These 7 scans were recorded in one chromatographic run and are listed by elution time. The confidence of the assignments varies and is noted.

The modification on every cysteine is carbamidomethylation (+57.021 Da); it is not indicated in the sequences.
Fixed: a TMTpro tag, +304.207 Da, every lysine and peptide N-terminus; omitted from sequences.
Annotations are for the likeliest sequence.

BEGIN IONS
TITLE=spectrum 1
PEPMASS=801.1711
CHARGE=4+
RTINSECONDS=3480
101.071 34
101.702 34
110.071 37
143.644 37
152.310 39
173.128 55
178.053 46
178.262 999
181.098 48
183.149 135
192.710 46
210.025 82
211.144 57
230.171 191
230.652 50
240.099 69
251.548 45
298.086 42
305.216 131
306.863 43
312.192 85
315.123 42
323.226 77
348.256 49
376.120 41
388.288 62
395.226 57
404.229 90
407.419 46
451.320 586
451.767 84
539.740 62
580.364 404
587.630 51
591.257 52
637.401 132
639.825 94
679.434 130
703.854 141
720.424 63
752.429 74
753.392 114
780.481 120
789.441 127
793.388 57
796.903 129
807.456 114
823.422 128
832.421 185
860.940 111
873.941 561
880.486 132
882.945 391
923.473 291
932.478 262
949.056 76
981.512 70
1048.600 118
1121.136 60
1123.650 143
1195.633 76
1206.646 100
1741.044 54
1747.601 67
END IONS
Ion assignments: -
Interpretation: none found

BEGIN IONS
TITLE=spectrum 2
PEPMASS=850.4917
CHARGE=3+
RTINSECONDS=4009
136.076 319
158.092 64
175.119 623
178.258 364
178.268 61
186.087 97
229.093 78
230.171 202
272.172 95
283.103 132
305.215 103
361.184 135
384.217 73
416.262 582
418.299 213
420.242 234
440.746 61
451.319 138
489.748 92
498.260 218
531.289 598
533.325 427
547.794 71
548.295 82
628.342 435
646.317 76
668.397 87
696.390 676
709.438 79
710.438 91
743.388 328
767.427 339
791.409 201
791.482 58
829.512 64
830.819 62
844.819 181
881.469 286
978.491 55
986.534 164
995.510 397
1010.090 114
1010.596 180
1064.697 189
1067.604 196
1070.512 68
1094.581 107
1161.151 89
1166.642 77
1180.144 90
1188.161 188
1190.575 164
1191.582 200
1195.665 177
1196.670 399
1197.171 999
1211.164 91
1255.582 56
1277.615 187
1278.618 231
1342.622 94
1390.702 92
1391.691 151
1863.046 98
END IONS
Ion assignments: 175.12 (y1+ +R) | 531.29 (y4+ +QDL) | 646.32 (y5+ +D) | 743.39 (y12++) | 420.24 (b1+ +D) | 533.33 (b2+ +I) | 1064.70 (b4+ +KV) | 1010.09 (b12++) | 158.09 (y1-NH3+) | 844.82 (precursor-NH3+++) | 305.22 (tag ion) | 1010.60 (b12++ isotope)
Interpretation: DIKVTLVFEHIDQDLR
ID confidence: 35%
Other candidates: DIKVTLVFEHIDDQLR, probability 25%
Two adjacent residues could be the other way round.
Probably co-isolated: DLYANNVLSGGTTM[Oxidation]YPGIADR, charge 3, m/z 850.09; its peaks: 361.18 (y3+) | 628.34 (y6+) | 696.39 (b3+) | 767.43 (b4+) | 791.41 (y7+) | 881.47 (b5+) | 995.51 (b6+) | 1094.58 (b7+)

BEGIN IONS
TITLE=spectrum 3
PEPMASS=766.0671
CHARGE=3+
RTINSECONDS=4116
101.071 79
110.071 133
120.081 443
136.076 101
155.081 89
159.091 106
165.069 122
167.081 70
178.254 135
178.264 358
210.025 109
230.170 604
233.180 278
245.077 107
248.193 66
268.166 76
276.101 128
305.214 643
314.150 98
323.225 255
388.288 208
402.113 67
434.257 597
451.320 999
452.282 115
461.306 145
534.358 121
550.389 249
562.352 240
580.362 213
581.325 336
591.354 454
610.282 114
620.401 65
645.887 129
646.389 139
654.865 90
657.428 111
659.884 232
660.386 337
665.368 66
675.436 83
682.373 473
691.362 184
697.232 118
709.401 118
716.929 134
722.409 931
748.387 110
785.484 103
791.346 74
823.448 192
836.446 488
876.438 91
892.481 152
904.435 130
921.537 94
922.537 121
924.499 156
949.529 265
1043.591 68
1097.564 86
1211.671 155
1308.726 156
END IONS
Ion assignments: 451.32 (y1+ +K) | 580.36 (y2+ +E) | 709.40 (y3+ +E) | 823.45 (y4+ +N) | 924.50 (y5+ +T) | 452.28 (b1+ +F) | 581.33 (b2+ +E) | 682.37 (b3+ +T) | 836.45 (b5+ +PG) | 949.53 (b6+ +I) | 562.35 (y2-H2O+) | 921.54 (a6+) | 268.17 (int. PGI) | 101.07 (Q immonium) | 120.08 (F immonium) | 305.21 (tag ion) | 922.54 (a6+ isotope)
Interpretation: FETPGIM[Oxidation]QFTNEEK picked at isotope +1
ID confidence: 90%
Other candidates: none found

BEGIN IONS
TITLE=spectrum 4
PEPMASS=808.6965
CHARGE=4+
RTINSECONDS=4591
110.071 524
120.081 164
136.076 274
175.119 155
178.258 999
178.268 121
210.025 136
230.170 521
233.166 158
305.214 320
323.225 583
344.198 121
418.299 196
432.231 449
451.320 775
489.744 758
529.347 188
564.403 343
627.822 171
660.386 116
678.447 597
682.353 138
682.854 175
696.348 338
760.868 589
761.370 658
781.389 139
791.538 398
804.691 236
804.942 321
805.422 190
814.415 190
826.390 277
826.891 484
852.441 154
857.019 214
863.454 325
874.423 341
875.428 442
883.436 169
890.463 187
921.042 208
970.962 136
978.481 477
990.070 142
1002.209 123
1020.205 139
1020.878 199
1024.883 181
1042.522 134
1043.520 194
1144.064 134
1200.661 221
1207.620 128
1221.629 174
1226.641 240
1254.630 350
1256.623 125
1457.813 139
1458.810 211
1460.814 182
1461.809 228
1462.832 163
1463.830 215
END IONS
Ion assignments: -
Interpretation: no confident match

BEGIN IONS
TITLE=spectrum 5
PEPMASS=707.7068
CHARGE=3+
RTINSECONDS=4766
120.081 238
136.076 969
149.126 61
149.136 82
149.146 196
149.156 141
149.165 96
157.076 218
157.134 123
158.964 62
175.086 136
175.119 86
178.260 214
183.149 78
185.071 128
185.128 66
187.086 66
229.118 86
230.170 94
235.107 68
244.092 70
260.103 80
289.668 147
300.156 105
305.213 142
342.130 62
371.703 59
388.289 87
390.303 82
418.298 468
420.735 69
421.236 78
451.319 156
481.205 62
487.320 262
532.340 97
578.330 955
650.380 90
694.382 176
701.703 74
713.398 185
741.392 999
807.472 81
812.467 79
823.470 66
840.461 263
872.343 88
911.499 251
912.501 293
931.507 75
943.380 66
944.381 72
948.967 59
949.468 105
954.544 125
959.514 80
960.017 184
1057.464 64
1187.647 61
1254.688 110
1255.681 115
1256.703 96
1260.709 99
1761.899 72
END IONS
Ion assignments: -
Interpretation: none found

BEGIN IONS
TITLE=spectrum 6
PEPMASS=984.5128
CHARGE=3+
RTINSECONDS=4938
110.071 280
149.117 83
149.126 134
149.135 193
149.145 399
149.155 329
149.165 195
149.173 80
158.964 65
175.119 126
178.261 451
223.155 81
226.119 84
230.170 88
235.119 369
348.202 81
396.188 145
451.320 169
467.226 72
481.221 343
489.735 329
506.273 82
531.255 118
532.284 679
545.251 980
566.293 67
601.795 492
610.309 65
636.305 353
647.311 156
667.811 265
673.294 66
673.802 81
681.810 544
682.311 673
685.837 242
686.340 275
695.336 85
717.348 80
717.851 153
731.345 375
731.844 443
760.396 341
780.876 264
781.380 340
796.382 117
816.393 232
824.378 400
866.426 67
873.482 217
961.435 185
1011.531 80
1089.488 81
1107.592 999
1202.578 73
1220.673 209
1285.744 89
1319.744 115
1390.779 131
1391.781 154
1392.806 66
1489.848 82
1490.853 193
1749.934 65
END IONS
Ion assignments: -
Interpretation: unknown

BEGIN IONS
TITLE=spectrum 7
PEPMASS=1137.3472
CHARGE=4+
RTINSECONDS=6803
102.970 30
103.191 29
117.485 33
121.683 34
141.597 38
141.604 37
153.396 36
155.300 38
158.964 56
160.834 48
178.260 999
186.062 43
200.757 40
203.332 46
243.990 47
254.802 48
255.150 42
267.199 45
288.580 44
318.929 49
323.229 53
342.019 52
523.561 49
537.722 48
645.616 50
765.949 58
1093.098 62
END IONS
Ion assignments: -
Interpretation: unknown

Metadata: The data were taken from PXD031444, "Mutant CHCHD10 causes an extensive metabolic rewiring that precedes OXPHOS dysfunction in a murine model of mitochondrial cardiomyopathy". Source species: Mus musculus. The sample: material: heart. The sample was digested using trypsin. Which instrument and fragmentation? Orbitrap Fusion Lumos and HCD.